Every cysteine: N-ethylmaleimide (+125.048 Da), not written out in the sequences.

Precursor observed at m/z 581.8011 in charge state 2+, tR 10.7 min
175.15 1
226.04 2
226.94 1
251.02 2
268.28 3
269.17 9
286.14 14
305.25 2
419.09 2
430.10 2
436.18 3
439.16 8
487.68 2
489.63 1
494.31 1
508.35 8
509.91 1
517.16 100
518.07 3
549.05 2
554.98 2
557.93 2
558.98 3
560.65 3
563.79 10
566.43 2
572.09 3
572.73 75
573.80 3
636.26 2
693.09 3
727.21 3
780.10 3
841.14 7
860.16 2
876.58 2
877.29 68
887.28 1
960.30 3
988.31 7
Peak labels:
- b2-NH3+, 269.17
- b2+, 286.14
- y3+, 436.18
- y8++, 439.16
- y9-H2O++, 508.35
- y9++, 517.16
- precursor-H2O++, 572.73
- y6+, 693.09
- b7+, 727.21
- y7+, 780.10
- b8+, 841.14
- y8+, 877.29
- a9+, 960.30
- b9+, 988.31
Top candidate: ERPSGSINFR
Confidence in the match: almost certain
Monoisotopic mass: 1161.5891 Da; Precursor mass error: -1.2 ppm; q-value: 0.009; Observed mass: 1161.588 Da; Residues the ladder does not order: G5-I7

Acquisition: The peptides result from digestion with trypsin. Acquisition: CID on Orbitrap Fusion Lumos. Low-resolution MS/MS; allow 0.5 m/z on fragment masses.